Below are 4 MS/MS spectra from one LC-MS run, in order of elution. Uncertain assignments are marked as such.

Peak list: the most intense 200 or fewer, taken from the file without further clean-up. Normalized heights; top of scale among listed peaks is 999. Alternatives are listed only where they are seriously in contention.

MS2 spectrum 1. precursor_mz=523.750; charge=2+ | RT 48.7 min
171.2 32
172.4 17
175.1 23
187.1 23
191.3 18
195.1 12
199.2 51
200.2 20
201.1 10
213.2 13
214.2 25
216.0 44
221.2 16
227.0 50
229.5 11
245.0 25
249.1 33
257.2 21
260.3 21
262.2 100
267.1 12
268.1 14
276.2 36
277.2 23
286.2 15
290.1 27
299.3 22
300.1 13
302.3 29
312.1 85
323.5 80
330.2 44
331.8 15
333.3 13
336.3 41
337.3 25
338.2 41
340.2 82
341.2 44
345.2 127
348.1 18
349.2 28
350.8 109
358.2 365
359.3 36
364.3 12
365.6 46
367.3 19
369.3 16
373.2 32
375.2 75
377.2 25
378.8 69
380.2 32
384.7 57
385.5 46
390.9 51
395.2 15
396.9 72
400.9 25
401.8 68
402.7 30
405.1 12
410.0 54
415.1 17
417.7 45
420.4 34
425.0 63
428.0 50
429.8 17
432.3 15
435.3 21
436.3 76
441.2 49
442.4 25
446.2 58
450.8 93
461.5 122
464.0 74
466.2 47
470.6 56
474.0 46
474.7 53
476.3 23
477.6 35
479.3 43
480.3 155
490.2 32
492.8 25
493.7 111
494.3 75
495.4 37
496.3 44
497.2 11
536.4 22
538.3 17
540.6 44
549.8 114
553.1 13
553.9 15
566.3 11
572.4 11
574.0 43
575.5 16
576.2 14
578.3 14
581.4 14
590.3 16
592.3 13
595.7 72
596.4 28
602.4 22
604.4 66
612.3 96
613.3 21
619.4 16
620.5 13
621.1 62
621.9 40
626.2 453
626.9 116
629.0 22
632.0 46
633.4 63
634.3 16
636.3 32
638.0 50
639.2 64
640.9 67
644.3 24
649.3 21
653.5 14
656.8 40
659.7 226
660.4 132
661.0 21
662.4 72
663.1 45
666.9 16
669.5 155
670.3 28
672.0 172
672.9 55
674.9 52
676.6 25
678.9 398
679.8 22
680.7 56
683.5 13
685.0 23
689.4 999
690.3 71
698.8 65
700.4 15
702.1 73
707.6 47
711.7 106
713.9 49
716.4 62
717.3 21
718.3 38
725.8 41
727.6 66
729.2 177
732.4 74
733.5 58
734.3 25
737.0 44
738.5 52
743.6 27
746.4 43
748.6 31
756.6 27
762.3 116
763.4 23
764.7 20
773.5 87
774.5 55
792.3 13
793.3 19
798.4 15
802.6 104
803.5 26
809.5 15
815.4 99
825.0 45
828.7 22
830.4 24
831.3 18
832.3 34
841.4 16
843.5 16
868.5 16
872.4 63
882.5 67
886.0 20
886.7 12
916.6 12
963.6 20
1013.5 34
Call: [Formyl]-DTLPSC[Carbamidomethyl]AVR
Confidence: about even
Not ruled out: DT[Formyl]LPSC[Carbamidomethyl]AVR, less likely
Marked peaks under the best match:
175.1  y1
340.2  b3-H2O
345.2  y3
358.2  b3
359.3  b3 13C
689.4  y6
690.3  y6 13C
773.5  b7
774.5  b7 13C
802.6  y7
803.5  y7 13C
872.4  b8

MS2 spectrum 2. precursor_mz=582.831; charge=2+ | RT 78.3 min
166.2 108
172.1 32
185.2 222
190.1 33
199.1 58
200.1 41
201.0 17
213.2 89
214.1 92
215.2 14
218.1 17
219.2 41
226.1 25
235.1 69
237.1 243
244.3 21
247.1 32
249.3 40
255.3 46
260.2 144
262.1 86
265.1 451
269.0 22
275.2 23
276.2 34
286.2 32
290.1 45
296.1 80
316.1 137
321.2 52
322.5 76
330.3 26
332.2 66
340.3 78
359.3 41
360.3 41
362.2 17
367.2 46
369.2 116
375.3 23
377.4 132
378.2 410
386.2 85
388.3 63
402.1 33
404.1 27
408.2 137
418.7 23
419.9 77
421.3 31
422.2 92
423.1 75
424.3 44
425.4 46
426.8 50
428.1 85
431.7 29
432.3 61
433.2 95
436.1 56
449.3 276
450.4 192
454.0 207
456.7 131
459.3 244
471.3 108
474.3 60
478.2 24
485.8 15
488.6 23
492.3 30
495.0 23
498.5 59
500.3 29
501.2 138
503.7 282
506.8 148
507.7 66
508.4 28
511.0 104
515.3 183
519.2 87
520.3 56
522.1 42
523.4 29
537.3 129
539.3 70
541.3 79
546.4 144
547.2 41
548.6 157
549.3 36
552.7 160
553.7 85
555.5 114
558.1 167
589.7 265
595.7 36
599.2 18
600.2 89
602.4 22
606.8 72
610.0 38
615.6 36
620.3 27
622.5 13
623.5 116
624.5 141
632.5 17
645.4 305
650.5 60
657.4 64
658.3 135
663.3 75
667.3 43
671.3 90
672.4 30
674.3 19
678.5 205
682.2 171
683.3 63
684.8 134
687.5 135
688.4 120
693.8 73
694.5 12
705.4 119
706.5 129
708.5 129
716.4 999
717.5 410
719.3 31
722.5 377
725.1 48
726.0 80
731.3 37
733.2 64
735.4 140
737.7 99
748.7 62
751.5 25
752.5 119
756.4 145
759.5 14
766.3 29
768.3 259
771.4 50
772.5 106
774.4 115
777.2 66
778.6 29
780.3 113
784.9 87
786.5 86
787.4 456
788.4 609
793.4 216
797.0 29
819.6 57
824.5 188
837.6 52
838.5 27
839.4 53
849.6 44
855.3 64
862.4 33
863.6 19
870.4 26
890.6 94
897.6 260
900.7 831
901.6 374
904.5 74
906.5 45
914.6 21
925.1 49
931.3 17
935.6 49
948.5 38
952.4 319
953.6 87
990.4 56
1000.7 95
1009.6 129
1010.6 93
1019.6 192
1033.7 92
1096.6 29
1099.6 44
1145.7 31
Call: [Formyl]-HVLAAWALGAK
Confidence: more likely than not
Marked peaks:
166.2  b1
218.1  y2
237.1  a2
247.1  b2-H2O
265.1  b2
275.2  y3
378.2  b3
388.3  y4
421.3  a4
449.3  b4
459.3  y5
645.4  y6
706.5  b6
716.4  y7
717.5  y7 13C
787.4  y8
890.6  b8
900.7  y9
901.6  y9 13C

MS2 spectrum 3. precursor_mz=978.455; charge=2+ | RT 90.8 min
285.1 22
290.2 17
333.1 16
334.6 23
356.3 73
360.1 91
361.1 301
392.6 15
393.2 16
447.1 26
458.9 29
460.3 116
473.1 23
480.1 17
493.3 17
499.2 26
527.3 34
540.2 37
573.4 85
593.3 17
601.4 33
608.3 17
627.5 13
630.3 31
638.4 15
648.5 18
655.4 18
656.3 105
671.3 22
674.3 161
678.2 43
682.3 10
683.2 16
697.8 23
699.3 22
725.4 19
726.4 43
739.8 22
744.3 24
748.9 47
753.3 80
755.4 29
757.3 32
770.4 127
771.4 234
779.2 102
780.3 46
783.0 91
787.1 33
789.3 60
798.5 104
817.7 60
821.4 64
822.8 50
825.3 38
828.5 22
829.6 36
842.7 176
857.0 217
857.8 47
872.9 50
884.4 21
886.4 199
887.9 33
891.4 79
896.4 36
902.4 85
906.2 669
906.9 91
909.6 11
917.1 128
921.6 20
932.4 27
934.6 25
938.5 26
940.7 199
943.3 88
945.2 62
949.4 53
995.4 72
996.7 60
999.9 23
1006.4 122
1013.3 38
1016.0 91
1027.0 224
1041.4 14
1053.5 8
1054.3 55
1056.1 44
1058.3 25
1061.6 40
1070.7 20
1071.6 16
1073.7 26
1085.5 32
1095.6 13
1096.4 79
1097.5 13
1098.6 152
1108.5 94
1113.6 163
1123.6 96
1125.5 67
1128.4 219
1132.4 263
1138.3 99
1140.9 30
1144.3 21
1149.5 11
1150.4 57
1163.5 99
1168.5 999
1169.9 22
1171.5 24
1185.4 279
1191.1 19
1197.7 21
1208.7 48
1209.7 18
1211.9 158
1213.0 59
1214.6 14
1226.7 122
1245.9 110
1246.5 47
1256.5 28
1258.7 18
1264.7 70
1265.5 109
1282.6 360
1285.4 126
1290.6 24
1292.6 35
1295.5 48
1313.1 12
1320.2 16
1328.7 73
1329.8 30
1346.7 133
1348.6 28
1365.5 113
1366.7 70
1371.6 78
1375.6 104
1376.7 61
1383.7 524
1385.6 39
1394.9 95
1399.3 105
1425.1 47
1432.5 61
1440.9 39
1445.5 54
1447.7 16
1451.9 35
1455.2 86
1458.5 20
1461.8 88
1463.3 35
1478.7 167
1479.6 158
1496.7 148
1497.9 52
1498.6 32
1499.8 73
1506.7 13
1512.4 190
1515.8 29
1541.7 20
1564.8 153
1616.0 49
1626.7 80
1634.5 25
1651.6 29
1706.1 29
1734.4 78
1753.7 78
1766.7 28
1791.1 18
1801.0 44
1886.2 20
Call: [Formyl]-FNAVLTNPQGDYDTSTGK
Confidence: highly likely
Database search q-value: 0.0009
Marked peaks:
290.2  b2
361.1  b3
460.3  b4
573.4  b5
608.3  y6
656.3  b6-H2O
674.3  b6
748.9  y14++
753.3  y7-H2O
770.4  b7-H2O
771.4  y7 or b7-NH3
798.5  y15++
886.4  y8
943.3  y9
995.4  b9-H2O
1150.4  y11-H2O
1168.5  y11
1265.5  y12-NH3
1282.6  y12
1348.6  b12
1383.7  y13
1478.7  y14-H2O
1479.6  y14-H2O 13C
1496.7  y14
1497.9  y14 13C
1564.8  b14

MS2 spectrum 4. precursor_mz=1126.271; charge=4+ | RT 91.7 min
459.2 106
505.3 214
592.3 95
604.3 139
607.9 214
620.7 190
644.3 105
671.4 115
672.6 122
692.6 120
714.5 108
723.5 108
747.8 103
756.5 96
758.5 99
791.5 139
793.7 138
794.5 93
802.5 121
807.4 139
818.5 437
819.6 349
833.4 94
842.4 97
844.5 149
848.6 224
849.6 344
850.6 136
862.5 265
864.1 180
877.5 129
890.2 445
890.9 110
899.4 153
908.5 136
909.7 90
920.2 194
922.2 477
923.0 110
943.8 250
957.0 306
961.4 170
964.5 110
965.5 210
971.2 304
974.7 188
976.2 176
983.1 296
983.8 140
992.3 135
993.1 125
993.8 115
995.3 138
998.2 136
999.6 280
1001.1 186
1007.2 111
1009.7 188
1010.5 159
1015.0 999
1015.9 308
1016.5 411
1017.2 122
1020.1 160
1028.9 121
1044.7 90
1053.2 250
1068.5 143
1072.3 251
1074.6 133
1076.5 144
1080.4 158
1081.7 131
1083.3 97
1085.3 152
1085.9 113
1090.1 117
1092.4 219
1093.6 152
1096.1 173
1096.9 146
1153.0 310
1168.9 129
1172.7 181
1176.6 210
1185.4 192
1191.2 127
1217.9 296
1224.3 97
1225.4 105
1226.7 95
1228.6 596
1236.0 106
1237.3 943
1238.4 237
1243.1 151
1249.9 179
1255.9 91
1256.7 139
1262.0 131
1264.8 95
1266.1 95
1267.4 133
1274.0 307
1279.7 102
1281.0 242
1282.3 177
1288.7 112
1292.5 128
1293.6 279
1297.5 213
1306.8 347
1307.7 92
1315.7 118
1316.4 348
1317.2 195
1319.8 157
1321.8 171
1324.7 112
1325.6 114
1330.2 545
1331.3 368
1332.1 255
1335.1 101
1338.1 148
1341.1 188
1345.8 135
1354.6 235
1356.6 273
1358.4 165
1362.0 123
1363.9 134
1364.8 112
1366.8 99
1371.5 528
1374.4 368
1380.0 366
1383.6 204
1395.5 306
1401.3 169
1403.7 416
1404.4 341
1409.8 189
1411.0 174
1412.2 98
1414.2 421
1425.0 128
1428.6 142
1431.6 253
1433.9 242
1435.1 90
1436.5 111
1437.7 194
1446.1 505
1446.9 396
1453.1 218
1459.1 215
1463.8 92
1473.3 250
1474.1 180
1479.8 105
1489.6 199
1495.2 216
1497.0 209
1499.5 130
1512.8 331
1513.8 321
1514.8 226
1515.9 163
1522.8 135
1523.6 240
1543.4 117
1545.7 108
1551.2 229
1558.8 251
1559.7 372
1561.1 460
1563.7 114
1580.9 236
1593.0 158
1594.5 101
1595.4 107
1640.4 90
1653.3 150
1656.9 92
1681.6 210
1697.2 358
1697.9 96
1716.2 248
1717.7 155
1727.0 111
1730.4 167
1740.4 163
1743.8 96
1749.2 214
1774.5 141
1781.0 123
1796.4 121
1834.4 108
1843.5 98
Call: RDTANLFPQTSLTLHM[Oxidation]WPDTEGTFNVEC[Carbamidomethyl]LTTDHYTGGMK picked at isotope +1
Confidence: highly likely
Marked peaks:
671.4  b6
818.5  b7
908.5  y8
909.7  y8 13C
922.2  b16++
1015.0  b17++
1237.3  y22++
1264.8  b22++
1330.2  y23++
1380.0  b24-H2O++
1383.6  y12
1403.7  y24++
1446.1  b25++
1512.8  y13
1513.8  y13 13C
1558.8  b14
1559.7  b27++

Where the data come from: Source organism: Homo sapiens. Sample details: material: blood plasma, immunodepleted of 14 abundant proteins. Digestion was done with trypsin. Fragment spectra were generated by CID and measured on LTQ Orbitrap Elite. Fragment m/z values are accurate only to about 0.5.